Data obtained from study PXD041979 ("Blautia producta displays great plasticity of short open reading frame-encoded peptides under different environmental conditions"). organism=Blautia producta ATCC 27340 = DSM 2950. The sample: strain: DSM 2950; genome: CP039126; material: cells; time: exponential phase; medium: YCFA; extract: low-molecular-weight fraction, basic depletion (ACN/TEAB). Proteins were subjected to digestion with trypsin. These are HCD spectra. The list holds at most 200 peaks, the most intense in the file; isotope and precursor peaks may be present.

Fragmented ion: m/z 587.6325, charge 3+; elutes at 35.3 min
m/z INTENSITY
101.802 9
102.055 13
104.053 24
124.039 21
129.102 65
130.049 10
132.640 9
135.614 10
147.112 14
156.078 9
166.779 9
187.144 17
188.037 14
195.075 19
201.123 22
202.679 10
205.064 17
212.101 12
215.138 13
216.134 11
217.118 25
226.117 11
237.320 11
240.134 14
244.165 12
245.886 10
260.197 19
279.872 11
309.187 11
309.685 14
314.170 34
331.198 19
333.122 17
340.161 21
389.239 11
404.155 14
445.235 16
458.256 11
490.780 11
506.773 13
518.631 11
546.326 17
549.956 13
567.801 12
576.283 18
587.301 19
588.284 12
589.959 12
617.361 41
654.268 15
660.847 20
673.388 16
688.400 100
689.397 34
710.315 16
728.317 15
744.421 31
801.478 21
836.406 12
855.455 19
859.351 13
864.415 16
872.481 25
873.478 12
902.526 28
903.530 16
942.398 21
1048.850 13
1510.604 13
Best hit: NPQTGETMTIAASKSPK
Probability: 98%
Mods: none
Formula: C73H125N21O27S
Monoisotopic mass: 1759.8774 Da
Intensity explained: 48%
Protein match: HU family DNA-binding protein (GXM18_22690, A0ABX6JHC0)
Residues: 62-78
Precursor neutral mass: 1759.876 Da
Explained peaks: imm(E) 102.055, imm(M) 104.053, y1-H2O 129.102, y1 147.112, b2-NH3 195.075, b2 212.101, y2 244.165, y6 2+ 309.187, y3-NH3 314.170, y3 331.198, b3 340.161, y5 546.326, y11 2+ 567.801, y6 617.361, y13 2+ 660.847, y7 688.400, y7 M+1 689.397, b7-H2O 710.315, b7 728.317, y8 801.478, b8 859.351, y9 902.526, y9 M+1 903.530, b9-H2O 942.398